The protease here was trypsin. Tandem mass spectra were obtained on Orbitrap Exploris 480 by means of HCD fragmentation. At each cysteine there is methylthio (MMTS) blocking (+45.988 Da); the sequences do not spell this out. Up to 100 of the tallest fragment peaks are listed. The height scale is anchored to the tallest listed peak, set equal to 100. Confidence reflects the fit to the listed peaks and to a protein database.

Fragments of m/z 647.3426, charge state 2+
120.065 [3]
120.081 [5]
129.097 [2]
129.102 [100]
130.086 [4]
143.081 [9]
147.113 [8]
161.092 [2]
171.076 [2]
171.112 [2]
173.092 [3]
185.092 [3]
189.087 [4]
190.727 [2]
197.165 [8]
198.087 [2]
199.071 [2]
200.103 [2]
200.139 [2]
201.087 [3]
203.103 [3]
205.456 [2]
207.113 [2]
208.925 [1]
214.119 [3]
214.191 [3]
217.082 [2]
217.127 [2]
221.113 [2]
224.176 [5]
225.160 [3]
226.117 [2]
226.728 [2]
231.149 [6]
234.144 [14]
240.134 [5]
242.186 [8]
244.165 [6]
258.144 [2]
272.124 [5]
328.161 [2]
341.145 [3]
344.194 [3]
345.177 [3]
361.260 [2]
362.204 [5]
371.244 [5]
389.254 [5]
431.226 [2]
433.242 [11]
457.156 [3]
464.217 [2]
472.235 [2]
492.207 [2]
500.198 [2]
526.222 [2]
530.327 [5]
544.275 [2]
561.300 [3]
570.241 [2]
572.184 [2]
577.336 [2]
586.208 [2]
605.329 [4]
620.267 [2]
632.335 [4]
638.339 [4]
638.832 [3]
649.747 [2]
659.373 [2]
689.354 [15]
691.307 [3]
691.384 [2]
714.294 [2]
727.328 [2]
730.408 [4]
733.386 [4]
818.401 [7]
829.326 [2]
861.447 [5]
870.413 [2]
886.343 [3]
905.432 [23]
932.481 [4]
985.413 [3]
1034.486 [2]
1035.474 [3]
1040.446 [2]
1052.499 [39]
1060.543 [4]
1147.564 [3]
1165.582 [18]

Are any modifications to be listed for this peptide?
No modification to report.

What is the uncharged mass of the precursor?
1292.671 Da, found by subtracting 1.00728 from the m/z and multiplying the difference by 2.

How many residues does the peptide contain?
Peptide length = 12 residues.

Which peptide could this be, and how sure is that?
{"KLFSEGAQAQSK": "very strong, 99%"}

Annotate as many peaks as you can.
120.081 [F immonium], 129.102 [y1-H2O], 130.086 [y1-NH3], 147.113 [y1], 189.087 [int(SE-CO)], 199.071 [int(SE-H2O)], 200.103 [int(AQ)], 214.191 [a2], 217.082 [int(SE)], 224.176 [b2-H2O], 225.160 [b2-NH3], 234.144 [y2], 242.186 [b2], 328.161 [int(QAQ)], 344.194 [y3-H2O], 361.260 [a3], 362.204 [y3], 371.244 [b3-H2O], 389.254 [b3], 431.226 [b8^2], 433.242 [y4], 544.275 [y5-NH3], 561.300 [y5], 577.336 [a5], 605.329 [b5], 632.335 [y6], 638.339 [parent-H2O^2], 638.832 [parent-NH3^2], 689.354 [y7], 733.386 [b7], 818.401 [y8], 861.447 [b8], 905.432 [y9], 932.481 [b9], 1034.486 [y10-H2O], 1035.474 [y10-NH3], 1052.499 [y10], 1060.543 [b10], 1147.564 [b11], 1165.582 [y11]